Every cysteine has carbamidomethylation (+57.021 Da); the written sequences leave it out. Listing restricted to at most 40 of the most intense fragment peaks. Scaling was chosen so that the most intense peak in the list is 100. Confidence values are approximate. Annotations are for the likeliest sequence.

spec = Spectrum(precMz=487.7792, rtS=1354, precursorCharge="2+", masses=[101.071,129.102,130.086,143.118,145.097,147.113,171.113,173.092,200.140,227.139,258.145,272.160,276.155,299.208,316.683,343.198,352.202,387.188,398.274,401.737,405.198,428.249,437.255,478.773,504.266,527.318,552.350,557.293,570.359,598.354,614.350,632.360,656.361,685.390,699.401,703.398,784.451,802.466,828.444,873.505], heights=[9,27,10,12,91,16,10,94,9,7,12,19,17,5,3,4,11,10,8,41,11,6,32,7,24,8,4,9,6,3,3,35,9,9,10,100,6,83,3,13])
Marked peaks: y(1) +K at 147.113, y(2) +E at 276.155, y(3) +E at 405.198, y(4) +V at 504.266, y(5) +K at 632.360, y(5)++ at 316.683, y(6) +A at 703.398, y(6)++ at 352.202, y(7) +V at 802.466, y(7)++ at 401.737, y(8) +A at 873.505, y(8)++ at 437.255, b(2) +TA at 173.092, b(3) +V at 272.160, b(4) +A at 343.198, b(6) +KV at 570.359, b(7) +E at 699.401, b(8) +E at 828.444, y(1)-H2O at 129.102, y(1)-NH3 at 130.086, y(2)-H2O at 258.145, y(3)-H2O at 387.188, y(5)-H2O at 614.350, y(6)-H2O at 685.390, y(7)-H2O at 784.451, y(8)-H2O++ at 428.249, b(6)-H2O at 552.350, a(2) at 145.097, precursor-H2O++ at 478.773, internal-AV-CO at 143.118, internal-AV at 171.113, internal-AK at 200.140, internal-VAK at 299.208, internal-VAKV at 398.274
Best match: TAVAKVEEK [very strong]
Theoretical neutral mass: 973.5444 Da
Error: -0.6 ppm
Matched intensity: 94%
Bond coverage: 8 of 8
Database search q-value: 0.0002
Protein match: Rotenone-insensitive NADH-ubiquinone oxidoreductase, mitochondrial (NDI1, P32340)
Residues: 304-312
Measured neutral mass: 973.544 Da

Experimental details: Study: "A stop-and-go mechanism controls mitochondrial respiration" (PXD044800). The specimen is from Saccharomyces cerevisiae. Experimental condition: material: mitochondria. Protein cleavage by trypsin. Instrument | Orbitrap Exploris 480.